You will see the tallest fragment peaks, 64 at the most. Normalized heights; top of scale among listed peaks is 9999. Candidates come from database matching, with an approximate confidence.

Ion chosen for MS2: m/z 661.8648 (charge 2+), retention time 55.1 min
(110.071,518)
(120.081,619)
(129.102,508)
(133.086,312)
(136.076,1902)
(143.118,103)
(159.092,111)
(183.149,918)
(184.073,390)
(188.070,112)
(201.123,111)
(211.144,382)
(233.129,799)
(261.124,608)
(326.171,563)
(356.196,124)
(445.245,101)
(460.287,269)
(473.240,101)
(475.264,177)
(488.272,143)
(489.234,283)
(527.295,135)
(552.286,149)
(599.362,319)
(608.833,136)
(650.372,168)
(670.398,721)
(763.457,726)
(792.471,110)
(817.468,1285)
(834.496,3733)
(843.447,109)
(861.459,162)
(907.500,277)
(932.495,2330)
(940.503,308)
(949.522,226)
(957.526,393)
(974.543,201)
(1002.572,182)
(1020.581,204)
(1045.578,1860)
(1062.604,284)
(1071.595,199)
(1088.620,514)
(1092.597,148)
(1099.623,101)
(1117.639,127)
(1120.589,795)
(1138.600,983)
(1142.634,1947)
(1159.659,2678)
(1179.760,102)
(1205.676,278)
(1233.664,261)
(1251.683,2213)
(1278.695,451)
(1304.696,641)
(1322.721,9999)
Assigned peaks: y4 (460.287), y7 (834.496), y8 (949.522), y8 2+ (475.264), y9 (1062.604), y10 (1159.659), b2 (261.124), b4 (489.234), b9 (1120.589), b10 (1233.664), y5-NH3 (599.362), y6-NH3 (670.398), y7-NH3 (817.468), y8-NH3 (932.495), y9-NH3 (1045.578), y10-NH3 (1142.634), b3-H2O (356.196), b9-NH3 2+ (552.286), b10-NH3 2+ (608.833), a2 (233.129), a9 (1092.597), a10 (1205.676), prec (1322.721), int. PL-CO (183.149), int. PL (211.144), int. PLD (326.171), int. PLDF (473.240), imm(F) (120.081), imm(Y) (136.076)
Possible sequences: {"YPLDFARTRLA": "99%"}
Error: +0.6 ppm | Matched intensity: 76% | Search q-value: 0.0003 | Order not shown by the fragments: F5-R7, T8-R9

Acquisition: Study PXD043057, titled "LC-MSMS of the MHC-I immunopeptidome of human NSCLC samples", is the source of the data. Sample organism: Homo sapiens. Experimental condition: material: lung tumor tissue; clinical group: non-small cell lung carcinoma; extract: MHC class I immunoprecipitation (W6/32), eluted peptides. Take into account that no protease digestion was applied to these peptides. For these measurements the instrument was orbitrap.